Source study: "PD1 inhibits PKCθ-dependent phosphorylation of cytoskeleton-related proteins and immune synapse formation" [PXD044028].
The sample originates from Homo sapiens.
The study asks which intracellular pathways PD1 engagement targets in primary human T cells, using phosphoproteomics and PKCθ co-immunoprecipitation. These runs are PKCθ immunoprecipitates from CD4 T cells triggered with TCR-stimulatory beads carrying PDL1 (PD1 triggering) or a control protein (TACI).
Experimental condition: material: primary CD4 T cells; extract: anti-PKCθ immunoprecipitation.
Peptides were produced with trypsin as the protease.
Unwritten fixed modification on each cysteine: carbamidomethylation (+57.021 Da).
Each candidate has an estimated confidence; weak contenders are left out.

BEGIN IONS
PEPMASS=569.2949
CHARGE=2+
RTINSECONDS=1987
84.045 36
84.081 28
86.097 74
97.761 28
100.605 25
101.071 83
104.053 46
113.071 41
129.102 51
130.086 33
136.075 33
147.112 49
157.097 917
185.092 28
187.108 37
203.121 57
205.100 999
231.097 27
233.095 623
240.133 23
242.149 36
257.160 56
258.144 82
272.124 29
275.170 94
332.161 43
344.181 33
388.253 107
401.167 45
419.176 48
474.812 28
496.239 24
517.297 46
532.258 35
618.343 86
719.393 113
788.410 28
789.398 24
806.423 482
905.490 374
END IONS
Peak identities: 147.112 y1 +K | 275.170 y2 +Q | 388.253 y3 +L | 517.297 y4 +E | 618.343 y5 +T | 719.393 y6 +T | 806.423 y7 +S | 905.490 y8 +V | 233.095 b2 +TM | 332.161 b3 +V | 129.102 y1-H2O | 130.086 y1-NH3 | 257.160 y2-H2O | 258.144 y2-NH3 | 788.410 y7-H2O | 789.398 y7-NH3 | 205.100 a2 | 187.108 int VS | 231.097 int TE | 242.149 int LQ | 344.181 int TEL | 419.176 int STTE | 84.045 immonium E-H2O | 84.081 immonium K-NH3 | 86.097 immonium L/I | 101.071 immonium Q | 104.053 immonium M
Leading candidate: TMVSTTELQK
Estimated probability: 0.99
Modifications: none
Chemical formula: C47H84N12O18S
Calculated monoisotopic mass: 1136.5747 Da
Precursor mass error: +0.5 ppm
Bonds covered: 8 of 9
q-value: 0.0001
Protein match: Protein mono-ADP-ribosyltransferase PARP4 (PARP4, Q9UKK3)
Taxon: Homo sapiens